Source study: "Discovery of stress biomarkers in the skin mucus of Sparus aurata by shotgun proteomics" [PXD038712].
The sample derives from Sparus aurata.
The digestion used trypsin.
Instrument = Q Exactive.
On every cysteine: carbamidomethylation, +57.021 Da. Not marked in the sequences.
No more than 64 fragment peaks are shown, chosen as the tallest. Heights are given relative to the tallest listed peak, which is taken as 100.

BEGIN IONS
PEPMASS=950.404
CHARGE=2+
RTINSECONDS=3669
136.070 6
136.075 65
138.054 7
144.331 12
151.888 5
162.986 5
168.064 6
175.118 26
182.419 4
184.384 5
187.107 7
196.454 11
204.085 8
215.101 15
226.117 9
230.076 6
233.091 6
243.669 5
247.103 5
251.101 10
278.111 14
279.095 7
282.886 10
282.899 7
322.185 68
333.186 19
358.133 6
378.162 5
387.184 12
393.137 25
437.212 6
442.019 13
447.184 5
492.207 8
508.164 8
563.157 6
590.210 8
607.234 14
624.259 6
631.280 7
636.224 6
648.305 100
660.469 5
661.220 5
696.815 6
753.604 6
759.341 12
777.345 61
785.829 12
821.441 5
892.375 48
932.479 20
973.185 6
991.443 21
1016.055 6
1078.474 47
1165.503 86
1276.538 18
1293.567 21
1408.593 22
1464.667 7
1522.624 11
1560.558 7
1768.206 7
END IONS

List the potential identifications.
VDYNDQSSVDEPNDFR [0.99]

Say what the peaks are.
{"y5": 648.305, "y10": 1165.503, "y2": 322.185, "immonium Y": 136.075, "y6": 777.345, "y7": 892.375, "y9": 1078.474, "y1": 175.118, "int. DYN": 393.137, "y12": 1408.593, "y8": 991.443, "y11": 1293.567, "y11-NH3": 1276.538, "b2": 215.101, "b5": 607.234, "int. YN": 278.111, "y6-H2O": 759.341, "y13": 1522.624, "int. DY-CO": 251.101, "b4": 492.207, "b5-NH3": 590.210, "int. DYND": 508.164, "int. DY": 279.095, "a2": 187.107, "y5-NH3": 631.280, "y3": 437.212, "int. NDQ": 358.133, "int. ND": 230.076, "b3": 378.162}